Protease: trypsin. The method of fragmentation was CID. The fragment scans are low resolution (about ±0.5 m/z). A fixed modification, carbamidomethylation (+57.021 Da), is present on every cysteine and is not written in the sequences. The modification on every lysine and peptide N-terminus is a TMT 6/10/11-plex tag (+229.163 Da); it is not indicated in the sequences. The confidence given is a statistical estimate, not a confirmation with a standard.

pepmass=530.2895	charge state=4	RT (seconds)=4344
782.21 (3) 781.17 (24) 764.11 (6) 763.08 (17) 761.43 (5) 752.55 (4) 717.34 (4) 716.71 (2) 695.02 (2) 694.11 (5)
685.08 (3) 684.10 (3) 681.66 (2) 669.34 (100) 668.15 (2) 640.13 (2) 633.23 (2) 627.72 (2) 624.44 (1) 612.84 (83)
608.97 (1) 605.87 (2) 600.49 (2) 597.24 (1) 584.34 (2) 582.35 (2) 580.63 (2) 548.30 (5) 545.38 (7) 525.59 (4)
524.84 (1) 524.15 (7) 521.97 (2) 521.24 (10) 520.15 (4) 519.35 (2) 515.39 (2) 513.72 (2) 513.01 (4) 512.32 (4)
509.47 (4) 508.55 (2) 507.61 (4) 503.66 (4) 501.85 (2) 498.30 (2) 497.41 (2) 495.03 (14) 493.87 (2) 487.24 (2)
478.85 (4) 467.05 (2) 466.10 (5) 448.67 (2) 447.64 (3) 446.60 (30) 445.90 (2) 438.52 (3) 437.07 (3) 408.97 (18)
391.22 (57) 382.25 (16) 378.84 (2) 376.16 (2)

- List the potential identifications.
  VLSRPNAQELPSMYQR
Assignment confidence: confident

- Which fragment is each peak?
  {"y6++": 391.22, "y3+": 466.10, "y3+ 13C": 467.05, "b9++": 612.84, "y6+": 781.17, "y6+ 13C": 782.21}

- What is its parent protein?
  Prohibitin-2 (Phb2, O35129), residues 108 to 123.

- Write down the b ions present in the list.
  b9.

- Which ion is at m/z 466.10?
  m/z 466.10 is due to y3+, that is, the last 3 residues (YQR), charge 1+.